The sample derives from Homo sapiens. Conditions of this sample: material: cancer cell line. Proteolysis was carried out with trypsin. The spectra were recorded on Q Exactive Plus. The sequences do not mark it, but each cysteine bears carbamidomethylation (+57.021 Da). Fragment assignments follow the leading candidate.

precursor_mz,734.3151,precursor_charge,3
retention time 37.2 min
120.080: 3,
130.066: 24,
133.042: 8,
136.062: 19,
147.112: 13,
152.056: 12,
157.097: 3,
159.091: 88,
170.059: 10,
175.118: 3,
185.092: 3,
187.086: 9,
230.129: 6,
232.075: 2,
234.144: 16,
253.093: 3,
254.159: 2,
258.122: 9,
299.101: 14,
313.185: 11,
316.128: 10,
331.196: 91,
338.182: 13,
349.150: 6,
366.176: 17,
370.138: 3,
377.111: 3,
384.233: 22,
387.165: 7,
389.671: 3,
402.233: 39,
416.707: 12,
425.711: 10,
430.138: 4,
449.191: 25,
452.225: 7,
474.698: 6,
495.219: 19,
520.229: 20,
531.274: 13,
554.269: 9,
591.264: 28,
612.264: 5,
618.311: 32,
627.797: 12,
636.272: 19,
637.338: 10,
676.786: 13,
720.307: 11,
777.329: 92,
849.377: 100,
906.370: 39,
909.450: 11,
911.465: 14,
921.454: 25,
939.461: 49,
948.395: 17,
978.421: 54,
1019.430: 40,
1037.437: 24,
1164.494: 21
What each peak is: 147.112 (y1) | 234.144 (y2) | 331.196 (y3) | 402.233 (y4) | 531.274 (y5) | 618.311 (y6) | 389.671 (y7 2+) | 849.377 (y8) | 978.421 (y9) | 1164.494 (y10) | 777.329 (y15 2+) | 384.233 (b4) | 1037.437 (b11) | 612.264 (b12 2+) | 676.786 (b13 2+) | 313.185 (y3-H2O) | 157.097 (y3-H2O 2+) | 316.128 (b6-NH3 2+) | 637.338 (b7-H3PO4) | 948.395 (b10-H2O) | 474.698 (b10-H2O 2+) | 939.461 (b11-H3PO4) | 1019.430 (b11-H2O) | 627.797 (b13-H3PO4 2+) | 185.092 (int PS) | 230.129 (int AW-CO) | 232.075 (int AC) | 254.159 (int RP) | 258.122 (int AW) | 377.111 (int CSE) | 387.165 (int AWE) | 520.229 (int VRPS(ph)) | 133.042 (imm. C(cam)) | 159.091 (imm. W)
Ranking:
* AGVRPS(ph)SSGSAWEACSEAPSK [low, 40%]
* AGVRPSS(ph)SGSAWEACSEAPSK [very low, 35%]
* AGVRPSSS(ph)GSAWEACSEAPSK [very low, 25%]
The doubt is over which residue is modified.
Precursor neutral mass: 2199.923 Da